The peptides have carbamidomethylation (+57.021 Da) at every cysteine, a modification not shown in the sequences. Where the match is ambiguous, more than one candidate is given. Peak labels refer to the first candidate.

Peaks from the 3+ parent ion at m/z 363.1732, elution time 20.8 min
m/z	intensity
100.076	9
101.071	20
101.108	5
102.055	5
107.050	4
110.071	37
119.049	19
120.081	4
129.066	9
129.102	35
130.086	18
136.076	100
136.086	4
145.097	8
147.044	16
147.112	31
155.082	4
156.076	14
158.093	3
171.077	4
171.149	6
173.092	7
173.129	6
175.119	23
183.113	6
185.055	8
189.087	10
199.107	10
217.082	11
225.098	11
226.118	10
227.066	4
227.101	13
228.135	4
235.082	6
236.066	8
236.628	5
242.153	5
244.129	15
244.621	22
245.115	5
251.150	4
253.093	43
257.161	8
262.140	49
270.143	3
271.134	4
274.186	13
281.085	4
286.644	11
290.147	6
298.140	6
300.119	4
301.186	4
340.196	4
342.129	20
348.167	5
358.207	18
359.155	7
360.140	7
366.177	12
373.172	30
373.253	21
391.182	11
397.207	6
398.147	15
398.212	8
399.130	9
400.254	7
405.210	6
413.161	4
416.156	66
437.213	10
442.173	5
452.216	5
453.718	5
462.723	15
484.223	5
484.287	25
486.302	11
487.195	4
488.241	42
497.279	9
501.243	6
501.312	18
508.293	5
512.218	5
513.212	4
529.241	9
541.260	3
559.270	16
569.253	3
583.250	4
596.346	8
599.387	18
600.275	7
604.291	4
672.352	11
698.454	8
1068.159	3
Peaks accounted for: y(1) = 147.112 | y(2) = 262.140 | y(3) = 391.182 | y(4)^2+ = 244.621 | y(5) = 559.270 | y(6) = 672.352 | y(7)^2+ = 405.210 | y(8)^2+ = 462.723 | b(3) = 416.156 | b(4) = 529.241 | b(5) = 600.275 | y(1)-H2O = 129.102 | y(1)-NH3 = 130.086 | y(2)-H2O = 244.129 | y(2)-NH3 = 245.115 | y(3)-H2O = 373.172 | y(5)-H2O = 541.260 | y(5)-H2O^2+ = 271.134 | y(8)-H2O^2+ = 453.718 | b(3)-H2O = 398.147 | a(4) = 501.243 | internal PE-CO = 199.107 | internal DH-CO = 225.098 | internal PE = 227.101 | internal HI = 251.150 | internal DH = 253.093 | internal APE = 298.140 | internal PED = 342.129 | internal DHI = 366.177 | internal DHIA = 437.213 | imm. K = 101.108 | imm. E = 102.055 | imm. H = 110.071 | imm. Y = 136.076
Peptide call: YDHIAPEDK
ID confidence: 99%
Other possibilities: none
Mods: none
Molecular formula: C48H70N12O17
Error: -0.4 ppm
Matched intensity: 53%
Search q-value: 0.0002
Protein's organism: Marchantia polymorpha
Order not fixed by the main ion series: none
Probably co-isolated: ATDTVIKGPGK (3+), giving b(2) = 173.092 | y(3) = 301.186 | y(4) = 358.207 | y(5) = 486.302 | y(6) = 599.387 | y(7) = 698.454

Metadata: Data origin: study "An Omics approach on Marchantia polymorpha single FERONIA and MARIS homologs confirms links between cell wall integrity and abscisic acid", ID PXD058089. Taxon: Marchantia polymorpha. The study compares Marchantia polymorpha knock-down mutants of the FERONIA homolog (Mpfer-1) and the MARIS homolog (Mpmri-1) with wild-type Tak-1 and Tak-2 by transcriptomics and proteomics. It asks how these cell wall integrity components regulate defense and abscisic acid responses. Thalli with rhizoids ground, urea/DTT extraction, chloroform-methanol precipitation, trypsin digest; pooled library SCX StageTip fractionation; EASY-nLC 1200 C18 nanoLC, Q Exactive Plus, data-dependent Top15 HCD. The sample: run type: fraction series; material: thallus with rhizoids; pooled conditions: Tak-1, Tak-2, Mpfer-1, Mpmri-1; extract: strong cation exchange fractionation; fraction: SCX fraction 6. Enzymatic digestion was performed using trypsin. Instrument used: Q Exactive Plus. Fragmentation used: HCD.